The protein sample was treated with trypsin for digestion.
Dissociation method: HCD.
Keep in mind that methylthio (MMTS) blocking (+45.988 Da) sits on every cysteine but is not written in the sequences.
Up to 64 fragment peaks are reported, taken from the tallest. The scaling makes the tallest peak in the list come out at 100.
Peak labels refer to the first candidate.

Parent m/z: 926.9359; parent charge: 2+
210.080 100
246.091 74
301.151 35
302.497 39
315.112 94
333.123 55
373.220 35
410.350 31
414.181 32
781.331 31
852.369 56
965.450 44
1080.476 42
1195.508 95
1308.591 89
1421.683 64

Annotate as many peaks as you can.
y3+ +PTR (373.22) | y7+ (781.33) | y8+ +A (852.37) | y9+ +L (965.45) | y10+ +D (1080.48) | y11+ +D (1195.51) | y12+ +I (1308.59) | y13+ +L (1421.68) | b2+ +MN (246.09) | b3+ +S (333.12) | b3-H2O+ (315.11) | b4-H2O+ (414.18) | NSV internal (301.15)

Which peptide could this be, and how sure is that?
- MNSVLIDDLASCATPTR, probability 0.99

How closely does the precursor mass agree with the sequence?
The mass error is +2.3 ppm, as the calculated m/z is 926.9337.

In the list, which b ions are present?
b2 and b3.

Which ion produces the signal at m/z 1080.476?
m/z 1080.476 is identified as y10+, representing the last 10 residues (DLASCATPTR), charge 1+.

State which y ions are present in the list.
y3, y7, y8, y9, y10, y11, y12 and y13.